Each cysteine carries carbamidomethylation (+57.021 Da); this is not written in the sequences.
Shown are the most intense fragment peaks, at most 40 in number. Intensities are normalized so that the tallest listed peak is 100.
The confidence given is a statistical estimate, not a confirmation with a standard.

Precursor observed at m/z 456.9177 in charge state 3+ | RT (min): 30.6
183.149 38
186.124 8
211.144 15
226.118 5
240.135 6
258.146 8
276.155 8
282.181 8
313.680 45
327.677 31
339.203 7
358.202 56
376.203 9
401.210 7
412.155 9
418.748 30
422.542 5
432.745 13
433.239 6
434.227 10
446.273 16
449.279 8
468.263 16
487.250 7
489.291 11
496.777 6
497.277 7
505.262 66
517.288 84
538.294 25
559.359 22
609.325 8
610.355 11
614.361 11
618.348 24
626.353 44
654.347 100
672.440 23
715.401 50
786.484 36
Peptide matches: {"RFVGGHPIAGTEK": "99%"}
Formula: C61H97N19O17
Calculated monoisotopic mass: 1367.7310 Da
Matched intensity: 70%
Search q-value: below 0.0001
Protein: prephenate dehydrogenase (tyrA, O67636)
Observed mass: 1367.731 Da
Marked peaks: 276.155 (y2), 434.227 (y4), 505.262 (y5), 618.348 (y6), 715.401 (y7), 358.202 (y7^2), 517.288 (b5), 654.347 (b6), 327.677 (b6^2), 376.203 (b7^2), 432.745 (b8^2), 468.263 (b9^2), 496.777 (b10^2), 258.146 (y2-H2O), 487.250 (y5-H2O), 538.294 (b11-H2O^2), 489.291 (a5), 626.353 (a6), 183.149 (int. PI-CO), 211.144 (int. PI), 282.181 (int. PIA), 339.203 (int. PIAG)

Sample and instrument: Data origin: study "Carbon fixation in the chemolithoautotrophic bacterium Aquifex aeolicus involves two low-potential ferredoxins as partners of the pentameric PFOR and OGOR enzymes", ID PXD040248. Biological source: Aquifex aeolicus. Recorded for this sample: strain: VF5; material: cells; medium: SME mineral medium with H2/CO2 and thiosulfate; time: late exponential phase; extract: soluble fraction. The protease here was trypsin. Mass spectrometer: Q Exactive. Fragmentation method: HCD.